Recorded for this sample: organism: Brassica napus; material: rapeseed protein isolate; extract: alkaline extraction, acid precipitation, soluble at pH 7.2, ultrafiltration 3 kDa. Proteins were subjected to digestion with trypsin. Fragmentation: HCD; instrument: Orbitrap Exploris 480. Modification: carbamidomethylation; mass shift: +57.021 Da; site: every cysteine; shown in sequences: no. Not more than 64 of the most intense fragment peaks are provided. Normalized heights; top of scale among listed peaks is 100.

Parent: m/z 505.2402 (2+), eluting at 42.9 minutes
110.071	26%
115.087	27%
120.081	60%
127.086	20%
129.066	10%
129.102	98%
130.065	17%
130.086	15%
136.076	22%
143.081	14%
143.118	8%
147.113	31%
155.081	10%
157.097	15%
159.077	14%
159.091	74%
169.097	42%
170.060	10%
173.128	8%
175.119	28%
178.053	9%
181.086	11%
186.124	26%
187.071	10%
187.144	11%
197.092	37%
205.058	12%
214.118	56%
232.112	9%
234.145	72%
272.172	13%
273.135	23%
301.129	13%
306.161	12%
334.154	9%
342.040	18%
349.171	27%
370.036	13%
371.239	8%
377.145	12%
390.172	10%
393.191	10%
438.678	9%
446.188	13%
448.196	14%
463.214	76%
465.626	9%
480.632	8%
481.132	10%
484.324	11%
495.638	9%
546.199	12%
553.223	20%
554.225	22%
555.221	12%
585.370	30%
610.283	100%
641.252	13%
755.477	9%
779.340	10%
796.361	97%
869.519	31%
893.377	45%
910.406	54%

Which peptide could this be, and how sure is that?
VNWFNDSK (99%)

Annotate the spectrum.
120.081 is imm. F, 129.102 is y1-H2O, 130.086 is y1-NH3, 147.113 is y1, 159.091 is imm. W, 186.124 is a2, 197.092 is b2-NH3, 214.118 is b2, 232.112 is y4++, 234.145 is y2, 273.135 is internal-NW-CO, 301.129 is internal-NW, 306.161 is internal-WF-CO, 334.154 is internal-WF, 349.171 is y3, 377.145 is internal-FND, 390.172 is y6-NH3++, 446.188 is y4-NH3, 448.196 is internal-NWF, 463.214 is y4, 610.283 is y5, 779.340 is y6-NH3, 796.361 is y6, 893.377 is y7-NH3, 910.406 is y7

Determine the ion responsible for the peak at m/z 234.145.
The signal at m/z 234.145 corresponds to y2, namely the last 2 residues (SK), charge 1+.